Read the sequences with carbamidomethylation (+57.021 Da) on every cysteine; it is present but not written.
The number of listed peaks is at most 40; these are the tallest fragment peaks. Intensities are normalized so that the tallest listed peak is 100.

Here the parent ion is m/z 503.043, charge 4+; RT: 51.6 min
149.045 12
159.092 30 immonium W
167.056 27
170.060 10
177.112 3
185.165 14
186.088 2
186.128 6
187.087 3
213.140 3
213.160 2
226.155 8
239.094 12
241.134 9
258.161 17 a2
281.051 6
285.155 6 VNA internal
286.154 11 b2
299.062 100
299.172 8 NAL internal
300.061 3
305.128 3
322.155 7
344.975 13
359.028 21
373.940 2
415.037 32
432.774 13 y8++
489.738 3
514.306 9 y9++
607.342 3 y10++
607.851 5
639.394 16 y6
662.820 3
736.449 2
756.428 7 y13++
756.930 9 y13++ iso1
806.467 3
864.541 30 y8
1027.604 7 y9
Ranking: {"WVIVNALWYPKPRPAAK": "90%"}
Modified residues: none
Molecular formula: C99H149N25O20
Calculated mass: 2008.1411 Da
Backbone bonds with an ion: 6 of 16
Source protein: Lumazine-binding domain protein (CCNA_00889, A0A0H3C5U5)
Location: 131-147
Protein's organism: Caulobacter vibrioides
Residues the ladder does not order: W1-V2, I3-V4, N5-L7, P10-K11, P12-K17

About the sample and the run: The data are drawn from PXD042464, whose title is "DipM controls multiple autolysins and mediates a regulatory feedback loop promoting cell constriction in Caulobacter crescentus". Derived from Caulobacter vibrioides. The sample: strain: NA1000 derivative; material: cells; extract: anti-FLAG co-immunoprecipitation after formaldehyde crosslinking. Proteins were digested with trypsin. Setup: Q Exactive Plus, HCD.